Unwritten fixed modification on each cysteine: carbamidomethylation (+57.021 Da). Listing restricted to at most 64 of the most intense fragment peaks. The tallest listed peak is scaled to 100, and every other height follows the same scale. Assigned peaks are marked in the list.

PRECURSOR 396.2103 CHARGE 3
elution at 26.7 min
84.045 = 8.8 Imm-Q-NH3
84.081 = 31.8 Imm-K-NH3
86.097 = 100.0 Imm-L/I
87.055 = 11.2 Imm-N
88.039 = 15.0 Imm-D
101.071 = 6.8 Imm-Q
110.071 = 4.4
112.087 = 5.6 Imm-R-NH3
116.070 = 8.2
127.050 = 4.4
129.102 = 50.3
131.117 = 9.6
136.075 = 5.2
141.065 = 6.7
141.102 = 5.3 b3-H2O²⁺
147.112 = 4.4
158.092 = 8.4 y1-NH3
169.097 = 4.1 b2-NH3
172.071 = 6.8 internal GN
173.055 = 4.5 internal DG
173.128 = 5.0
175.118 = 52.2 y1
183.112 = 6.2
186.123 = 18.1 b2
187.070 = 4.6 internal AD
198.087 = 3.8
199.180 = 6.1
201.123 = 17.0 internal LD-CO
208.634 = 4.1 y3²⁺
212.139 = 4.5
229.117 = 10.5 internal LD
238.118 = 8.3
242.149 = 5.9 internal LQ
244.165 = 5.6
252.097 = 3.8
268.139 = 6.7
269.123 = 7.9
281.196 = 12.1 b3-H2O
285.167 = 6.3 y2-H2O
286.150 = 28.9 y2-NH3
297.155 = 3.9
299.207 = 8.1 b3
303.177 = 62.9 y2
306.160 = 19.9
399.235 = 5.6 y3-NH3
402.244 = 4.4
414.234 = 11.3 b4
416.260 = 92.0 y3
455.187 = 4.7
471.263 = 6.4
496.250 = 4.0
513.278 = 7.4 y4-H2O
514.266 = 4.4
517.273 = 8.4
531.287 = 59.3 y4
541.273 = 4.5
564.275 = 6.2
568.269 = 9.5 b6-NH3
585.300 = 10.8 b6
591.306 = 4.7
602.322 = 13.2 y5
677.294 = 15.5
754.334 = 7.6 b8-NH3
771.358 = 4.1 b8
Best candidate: GKLDGNADLQR
Chance of being right: 99%
Mods: none; Theoretical neutral mass: 1185.6102 Da; Explained intensity: 74%; Bonds covered: 8 of 10

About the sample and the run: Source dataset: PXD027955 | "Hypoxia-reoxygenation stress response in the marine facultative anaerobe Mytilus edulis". Source organism: Mytilus edulis. The sample: material: digestive gland mitochondria; extract: phosphoprotein enrichment; treatment: normoxic control. Protease for the digest: trypsin. The instrument was Q Exactive.